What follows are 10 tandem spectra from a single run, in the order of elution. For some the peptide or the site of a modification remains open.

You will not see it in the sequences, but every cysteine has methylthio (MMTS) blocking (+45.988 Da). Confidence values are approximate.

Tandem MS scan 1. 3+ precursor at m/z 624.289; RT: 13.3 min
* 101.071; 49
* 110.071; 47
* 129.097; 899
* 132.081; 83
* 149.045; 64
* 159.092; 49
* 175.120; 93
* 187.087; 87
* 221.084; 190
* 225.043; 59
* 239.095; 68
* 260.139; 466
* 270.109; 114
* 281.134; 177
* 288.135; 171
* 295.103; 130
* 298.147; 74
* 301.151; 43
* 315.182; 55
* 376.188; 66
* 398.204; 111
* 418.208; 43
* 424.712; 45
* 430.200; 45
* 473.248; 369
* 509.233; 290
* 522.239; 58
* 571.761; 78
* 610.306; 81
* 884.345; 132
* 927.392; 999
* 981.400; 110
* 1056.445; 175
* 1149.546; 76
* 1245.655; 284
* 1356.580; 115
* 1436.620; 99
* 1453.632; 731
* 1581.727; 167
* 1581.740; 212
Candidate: TWKPGDKEPCAHPNSR picked at isotope +2 (99%)
Explained intensity: 53% | Bond coverage: 8 of 15 | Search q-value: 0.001
Marked peaks: 175.120 y1; 473.248 y4; 610.306 y5; 927.392 y8; 1056.445 y9; 1356.580 y12; 1453.632 y13; 1581.727 y14; 288.135 b2; 260.139 a2; 270.109 PGD internal; 301.151 GDK internal; 315.182 WK internal; 398.204 KPGD internal; 110.071 imm(H); 159.092 imm(W)

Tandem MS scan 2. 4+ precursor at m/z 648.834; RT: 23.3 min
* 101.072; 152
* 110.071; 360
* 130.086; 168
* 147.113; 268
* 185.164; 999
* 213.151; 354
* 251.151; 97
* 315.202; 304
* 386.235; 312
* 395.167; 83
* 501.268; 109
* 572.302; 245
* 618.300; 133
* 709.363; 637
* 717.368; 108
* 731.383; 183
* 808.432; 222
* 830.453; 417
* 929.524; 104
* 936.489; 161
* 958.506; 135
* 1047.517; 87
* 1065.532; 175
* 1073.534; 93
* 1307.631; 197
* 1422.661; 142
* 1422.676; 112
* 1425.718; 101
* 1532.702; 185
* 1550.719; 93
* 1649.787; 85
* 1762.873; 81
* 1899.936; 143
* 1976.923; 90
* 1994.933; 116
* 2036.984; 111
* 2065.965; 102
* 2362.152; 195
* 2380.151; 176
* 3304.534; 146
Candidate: IVETLHHLVQN[Deamidated]NQEQVHADAPAK (80%); IVETLHHLVQNN[Deamidated]QEQVHADAPAK (10%)
Source protein: Vitellogenin (EOD39_12989, A0A662YPP2)
Marked peaks (first sequence): 147.113 y1; 315.202 y3; 386.235 y4; 501.268 y5; 572.302 y6; 709.363 y7; 808.432 y8; 936.489 y9; 1065.532 y10; 1307.631 y12; 1422.661 y13; 1550.719 y14; 1649.787 y15; 1762.873 y16; 1899.936 y17; 2036.984 y18; 717.368 y19(3+); 2380.151 y21; 830.453 b7; 130.086 y1-17; 1047.517 y10-18; 1532.702 y14-18; 2362.152 y21-18; 185.164 a2; 251.151 LH internal; 395.167 HADA internal; 101.072 imm(Q); 110.071 imm(H)

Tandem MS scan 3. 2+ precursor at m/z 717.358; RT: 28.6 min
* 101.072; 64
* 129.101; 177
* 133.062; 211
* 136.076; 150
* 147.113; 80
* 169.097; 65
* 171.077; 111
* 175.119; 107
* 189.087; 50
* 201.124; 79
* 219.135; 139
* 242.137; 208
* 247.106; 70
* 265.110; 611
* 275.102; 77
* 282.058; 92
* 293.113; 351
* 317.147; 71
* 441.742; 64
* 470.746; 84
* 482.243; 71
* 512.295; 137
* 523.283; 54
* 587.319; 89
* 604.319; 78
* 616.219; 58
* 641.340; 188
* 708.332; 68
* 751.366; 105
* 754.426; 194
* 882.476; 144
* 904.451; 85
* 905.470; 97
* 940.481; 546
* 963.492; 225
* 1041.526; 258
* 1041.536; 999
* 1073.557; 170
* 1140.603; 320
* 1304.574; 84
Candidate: EYVTGEIEHVTR picked at isotope +1 (99%)
Explained intensity: 47% | Bond coverage: 7 of 11 | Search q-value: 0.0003
Marked peaks: 175.119 y1; 512.295 y4; 641.340 y5; 754.426 y6; 940.481 y8; 470.746 y8(2+); 1041.536 y9; 1140.603 y10; 293.113 b2; 275.102 b2-18; 201.124 VT internal; 136.076 imm(Y)

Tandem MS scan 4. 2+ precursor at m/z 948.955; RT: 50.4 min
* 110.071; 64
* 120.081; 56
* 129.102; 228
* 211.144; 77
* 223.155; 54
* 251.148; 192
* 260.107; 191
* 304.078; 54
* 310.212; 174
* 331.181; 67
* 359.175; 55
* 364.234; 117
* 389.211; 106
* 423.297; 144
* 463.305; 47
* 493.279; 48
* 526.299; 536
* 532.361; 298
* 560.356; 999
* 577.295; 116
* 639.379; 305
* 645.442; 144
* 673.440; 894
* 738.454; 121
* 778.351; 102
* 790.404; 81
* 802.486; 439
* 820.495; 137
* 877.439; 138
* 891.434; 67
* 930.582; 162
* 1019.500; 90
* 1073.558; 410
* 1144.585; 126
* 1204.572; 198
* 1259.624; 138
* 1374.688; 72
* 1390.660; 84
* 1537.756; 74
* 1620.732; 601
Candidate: FKPCGLGQQLMQEQSR picked at isotope +1 (90%)
Explained intensity: 15% | Bond coverage: 6 of 15 | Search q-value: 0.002
Marked peaks: 778.351 y6; 891.434 y7; 1019.500 y8; 1204.572 y10; 1374.688 y12; 1620.732 y14; 120.081 imm(F)
Likely interfering peptide: MGAVFMDAPVSGGVGAASSGK (2+), giving 260.107 b3; 359.175 b4; 577.295 y7; 790.404 y10; 877.439 y11; 1073.558 y13; 1259.624 y15; 1390.660 y16

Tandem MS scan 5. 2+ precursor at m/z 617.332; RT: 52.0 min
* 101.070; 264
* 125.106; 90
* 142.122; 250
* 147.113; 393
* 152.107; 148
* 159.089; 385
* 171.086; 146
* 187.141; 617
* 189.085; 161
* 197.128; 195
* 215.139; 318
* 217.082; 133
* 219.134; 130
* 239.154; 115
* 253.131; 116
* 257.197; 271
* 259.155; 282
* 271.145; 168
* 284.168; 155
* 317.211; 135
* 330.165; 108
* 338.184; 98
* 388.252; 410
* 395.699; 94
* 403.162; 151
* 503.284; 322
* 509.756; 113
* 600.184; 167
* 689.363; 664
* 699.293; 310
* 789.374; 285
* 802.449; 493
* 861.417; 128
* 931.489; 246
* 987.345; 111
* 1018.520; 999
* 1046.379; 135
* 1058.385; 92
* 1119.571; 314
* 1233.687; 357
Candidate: LTSELWDAGIK picked at isotope +1 (99%)
Explained intensity: 51% | Bond coverage: 8 of 10 | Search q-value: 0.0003
Marked peaks: 147.113 y1; 388.252 y4; 503.284 y5; 689.363 y6; 802.449 y7; 931.489 y8; 1018.520 y9; 1119.571 y10; 215.139 b2; 197.128 b2-18; 189.085 TS internal; 217.082 SE internal; 330.165 SEL internal; 159.089 imm(W)

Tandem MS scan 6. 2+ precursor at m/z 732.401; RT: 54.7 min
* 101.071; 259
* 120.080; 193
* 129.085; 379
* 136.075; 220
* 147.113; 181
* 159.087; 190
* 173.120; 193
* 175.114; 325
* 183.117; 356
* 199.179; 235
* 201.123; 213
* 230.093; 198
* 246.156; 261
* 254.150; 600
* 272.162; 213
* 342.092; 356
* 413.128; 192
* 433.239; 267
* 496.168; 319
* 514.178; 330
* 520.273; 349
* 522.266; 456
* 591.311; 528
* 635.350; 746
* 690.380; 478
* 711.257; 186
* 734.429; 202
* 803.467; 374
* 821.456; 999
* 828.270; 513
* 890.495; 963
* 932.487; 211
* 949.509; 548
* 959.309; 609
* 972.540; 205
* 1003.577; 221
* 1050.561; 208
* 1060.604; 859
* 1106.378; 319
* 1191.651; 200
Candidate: LSAMGLSLVASGGTAK picked at isotope +1 (99%)
Explained intensity: 37% | Bond coverage: 11 of 15 | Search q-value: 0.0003 | Source protein: Bifunctional purine biosynthesis protein ATIC (EOD39_11462, A0A662YTK3)
Marked peaks: 147.113 y1; 433.239 y5; 520.273 y6; 591.311 y7; 690.380 y8; 803.467 y9; 890.495 y10; 1003.577 y11; 1060.604 y12; 1191.651 y13; 201.123 b2; 272.162 b3; 254.150 b3-18

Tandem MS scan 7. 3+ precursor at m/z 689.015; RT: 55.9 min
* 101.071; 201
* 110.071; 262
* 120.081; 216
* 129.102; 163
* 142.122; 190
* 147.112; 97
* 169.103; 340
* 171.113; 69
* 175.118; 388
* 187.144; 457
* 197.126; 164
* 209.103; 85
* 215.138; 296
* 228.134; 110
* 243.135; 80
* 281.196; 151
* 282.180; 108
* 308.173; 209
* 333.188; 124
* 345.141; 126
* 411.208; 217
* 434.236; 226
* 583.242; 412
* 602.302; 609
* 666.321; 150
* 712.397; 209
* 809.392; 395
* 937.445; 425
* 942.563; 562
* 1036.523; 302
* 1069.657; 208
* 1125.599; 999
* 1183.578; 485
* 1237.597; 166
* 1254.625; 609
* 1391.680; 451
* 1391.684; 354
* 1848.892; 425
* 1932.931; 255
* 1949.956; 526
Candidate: ITSEQLHAFVQNNFTSAR picked at isotope +2 (98%)
Explained intensity: 57% | Bond coverage: 10 of 17 | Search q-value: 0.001
Marked peaks: 175.118 y1; 333.188 y3; 434.236 y4; 809.392 y7; 937.445 y8; 1036.523 y9; 1183.578 y10; 1391.680 y12; 1848.892 y16; 1949.956 y17; 215.138 b2; 1254.625 b11; 1932.931 y17-17; 197.126 b2-18; 1237.597 b11-17; 187.144 a2; 209.103 HA internal; 228.134 VQ internal; 345.141 SEQ internal; 101.071 imm(Q); 110.071 imm(H); 120.081 imm(F)

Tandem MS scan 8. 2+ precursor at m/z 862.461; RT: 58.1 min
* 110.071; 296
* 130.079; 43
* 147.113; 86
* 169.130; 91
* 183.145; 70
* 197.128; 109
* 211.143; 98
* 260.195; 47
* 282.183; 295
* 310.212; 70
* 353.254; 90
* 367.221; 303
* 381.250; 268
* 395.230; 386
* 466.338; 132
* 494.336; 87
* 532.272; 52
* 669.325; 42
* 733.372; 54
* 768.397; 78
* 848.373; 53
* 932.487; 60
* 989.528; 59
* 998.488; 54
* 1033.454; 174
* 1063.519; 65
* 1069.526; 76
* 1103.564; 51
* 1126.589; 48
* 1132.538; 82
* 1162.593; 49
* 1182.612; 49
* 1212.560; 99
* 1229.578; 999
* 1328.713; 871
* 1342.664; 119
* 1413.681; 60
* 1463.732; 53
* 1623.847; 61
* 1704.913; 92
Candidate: VSAHPPTLEMVTEALK picked at isotope +1 (80%)
Marked peaks: 147.113 y1; 260.195 y2; 1328.713 y12; 1623.847 y15; 932.487 b9; 1063.519 b10; 532.272 b10(2+); 1162.593 b11; 1463.732 b14; 669.325 PPTLEM internal; 110.071 imm(H)

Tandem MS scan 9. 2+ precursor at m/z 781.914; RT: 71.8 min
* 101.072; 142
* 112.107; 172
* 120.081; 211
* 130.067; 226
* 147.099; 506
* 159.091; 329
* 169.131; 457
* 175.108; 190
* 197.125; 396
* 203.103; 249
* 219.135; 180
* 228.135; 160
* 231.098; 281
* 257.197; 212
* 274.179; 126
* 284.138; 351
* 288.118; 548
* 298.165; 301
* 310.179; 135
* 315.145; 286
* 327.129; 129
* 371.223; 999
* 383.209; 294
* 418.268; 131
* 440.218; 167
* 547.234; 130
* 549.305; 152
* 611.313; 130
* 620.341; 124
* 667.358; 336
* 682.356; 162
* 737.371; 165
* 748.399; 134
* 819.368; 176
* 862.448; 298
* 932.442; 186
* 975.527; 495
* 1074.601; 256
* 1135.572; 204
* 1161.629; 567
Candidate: TEGLSVLNQAMSAIK picked at isotope +1 (99%)
Explained intensity: 32% | Bond coverage: 10 of 14 | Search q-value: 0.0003
Marked peaks: 418.268 y4; 549.305 y5; 620.341 y6; 748.399 y7; 862.448 y8; 975.527 y9; 1074.601 y10; 1161.629 y11; 231.098 b2; 288.118 b3; 203.103 a2; 101.072 imm(Q)

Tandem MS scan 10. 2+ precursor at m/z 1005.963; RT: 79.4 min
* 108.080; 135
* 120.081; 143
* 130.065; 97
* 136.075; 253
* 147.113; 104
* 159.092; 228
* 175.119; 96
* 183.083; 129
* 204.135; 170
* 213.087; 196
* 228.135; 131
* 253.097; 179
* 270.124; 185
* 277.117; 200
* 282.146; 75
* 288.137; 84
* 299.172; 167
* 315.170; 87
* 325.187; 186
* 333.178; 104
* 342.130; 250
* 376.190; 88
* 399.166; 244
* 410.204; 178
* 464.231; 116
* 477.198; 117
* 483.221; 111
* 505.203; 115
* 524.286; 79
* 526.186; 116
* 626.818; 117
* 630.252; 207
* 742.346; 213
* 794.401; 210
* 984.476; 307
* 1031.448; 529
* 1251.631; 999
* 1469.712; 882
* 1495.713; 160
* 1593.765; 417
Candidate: WTEPDEPGLLEFMSTEK picked at isotope +2 (90%)
Explained intensity: 36% | Bond coverage: 7 of 16 | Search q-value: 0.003 | Source protein: Flap endonuclease 1 (fen1, A0AAD8CM55)
Marked peaks: 147.113 y1; 464.231 y4; 742.346 y6; 984.476 y8; 1251.631 y11; 1495.713 y13; 288.137 b2; 270.124 b2-18; 399.166 b3-18; 342.130 EPD internal; 120.081 imm(F); 159.092 imm(W)

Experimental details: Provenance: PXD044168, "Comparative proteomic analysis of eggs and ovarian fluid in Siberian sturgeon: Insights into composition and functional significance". The sample under study is from Acipenser baerii. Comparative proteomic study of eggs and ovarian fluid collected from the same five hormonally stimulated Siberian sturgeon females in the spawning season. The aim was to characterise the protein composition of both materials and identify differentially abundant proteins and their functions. Egg proteins extracted in urea/CHAPS lysis buffer; FASP digestion with TCEP/MMTS and trypsin; Evosep One 88 min gradient on C18 AQ column; Orbitrap Exploris 480 data-dependent acquisition, top 40, HCD NCE 30%. The protein sample was treated with trypsin for digestion. Spectrometer: Orbitrap Exploris 480.